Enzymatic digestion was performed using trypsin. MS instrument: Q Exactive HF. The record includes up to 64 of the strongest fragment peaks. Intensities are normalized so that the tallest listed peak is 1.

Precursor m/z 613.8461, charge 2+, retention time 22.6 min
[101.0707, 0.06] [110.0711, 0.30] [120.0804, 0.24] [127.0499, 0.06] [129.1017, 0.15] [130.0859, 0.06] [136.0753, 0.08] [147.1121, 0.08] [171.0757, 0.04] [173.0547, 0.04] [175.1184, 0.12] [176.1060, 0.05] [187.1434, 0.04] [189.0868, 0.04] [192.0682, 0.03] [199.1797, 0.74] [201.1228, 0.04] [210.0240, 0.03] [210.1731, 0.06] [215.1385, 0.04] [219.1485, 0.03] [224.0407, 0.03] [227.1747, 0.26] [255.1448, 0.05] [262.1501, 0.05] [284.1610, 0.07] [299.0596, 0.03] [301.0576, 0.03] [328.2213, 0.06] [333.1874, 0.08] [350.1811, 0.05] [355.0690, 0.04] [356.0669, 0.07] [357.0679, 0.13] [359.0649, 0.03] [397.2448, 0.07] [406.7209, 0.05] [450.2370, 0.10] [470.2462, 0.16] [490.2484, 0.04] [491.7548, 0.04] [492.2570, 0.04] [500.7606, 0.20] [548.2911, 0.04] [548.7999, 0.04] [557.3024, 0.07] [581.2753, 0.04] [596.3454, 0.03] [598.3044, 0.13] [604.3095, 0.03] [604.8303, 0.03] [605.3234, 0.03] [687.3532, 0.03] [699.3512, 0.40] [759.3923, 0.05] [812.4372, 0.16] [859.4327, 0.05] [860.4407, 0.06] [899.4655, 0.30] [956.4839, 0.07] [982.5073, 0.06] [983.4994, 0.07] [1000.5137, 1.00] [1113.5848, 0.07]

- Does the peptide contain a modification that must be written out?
  The answer is no.

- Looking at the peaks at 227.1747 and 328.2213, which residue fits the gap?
  Peak-to-peak difference 101.0466; matches threonine (T), residue mass 101.0477.

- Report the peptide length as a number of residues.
  Residues: 11.

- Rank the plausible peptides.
  IITSLTQHASR
Assignment confidence: 99%

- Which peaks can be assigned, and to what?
  175.1184 -> y1 | 262.1501 -> y2 | 333.1874 -> y3 | 470.2462 -> y4 | 598.3044 -> y5 | 699.3512 -> y6 | 350.1811 -> y6²⁺ | 812.4372 -> y7 | 406.7209 -> y7²⁺ | 899.4655 -> y8 | 450.2370 -> y8²⁺ | 1000.5137 -> y9 | 500.7606 -> y9²⁺ | 557.3024 -> y10²⁺ | 227.1747 -> b2 | 328.2213 -> b3 | 581.2753 -> y5-NH3 | 982.5073 -> y9-H2O | 491.7548 -> y9-H2O²⁺ | 397.2448 -> b4-H2O | 199.1797 -> a2 | 171.0757 -> int TS-H2O | 187.1434 -> int IT-CO | 189.0868 -> int TS | 201.1228 -> int SL | 215.1385 -> int IT | 101.0707 -> imm(Q) | 110.0711 -> imm(H) | 492.2570 -> y9-H2O²⁺ 13C